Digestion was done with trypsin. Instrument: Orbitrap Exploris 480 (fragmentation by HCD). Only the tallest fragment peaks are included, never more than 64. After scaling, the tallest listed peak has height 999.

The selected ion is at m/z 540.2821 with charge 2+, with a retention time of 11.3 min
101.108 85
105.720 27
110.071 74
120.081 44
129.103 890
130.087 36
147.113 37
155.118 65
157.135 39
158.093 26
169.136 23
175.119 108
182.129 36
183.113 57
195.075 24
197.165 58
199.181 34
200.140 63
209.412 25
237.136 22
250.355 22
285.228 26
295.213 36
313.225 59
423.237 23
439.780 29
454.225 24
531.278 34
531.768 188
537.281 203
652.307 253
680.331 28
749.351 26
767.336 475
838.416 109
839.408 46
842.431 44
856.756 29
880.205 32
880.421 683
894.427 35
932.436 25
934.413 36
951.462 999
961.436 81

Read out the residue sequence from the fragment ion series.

Since the precursor at m/z 540.2821 has charge 2+, its neutral mass is 1078.550 Da.

Starting from water plus a proton (19.018), the y series reads from the C-terminus:
y1 175.119: +156.101 = R
y3 423.237: +248.118 = maybe F + T; order not shown
y4 537.281: +114.044 = N
y5 652.307: +115.026 = D
y6 767.336: +115.029 = D
y7 880.421: +113.085 = L/I
y8 951.462: +71.041 = A
Beyond the last y ion, up to the whole peptide (MH+): 128.09 = K

The b ions, taken from the N-terminus, build up from a proton (1.007):
b2 200.140: +199.133 = maybe A + K; order not shown
b3 313.225: +113.085 = L/I

So far the sequence reads KALDDN<gap 248.118>R, with masses in place of the unread parts. L = Leu or Ile.

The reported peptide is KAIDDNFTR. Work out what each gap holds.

The gap of 248.118 is FT, calculated 248.116.
Its calculated mass is 1078.541 Da, and the precursor gives 1078.550.

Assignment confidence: 0.99
Fragment assignments:
- a1, 101.108
- imm F, 120.081
- y1-17, 158.093
- y1, 175.119
- b2-18, 182.129
- b2-17, 183.113
- b2, 200.140
- a3, 285.228
- b3-18, 295.213
- b3, 313.225
- y3, 423.237
- parent-18^2+, 531.278
- parent-17^2+, 531.768
- y4, 537.281
- y5, 652.307
- y6, 767.336
- y7, 880.421
- y8, 951.462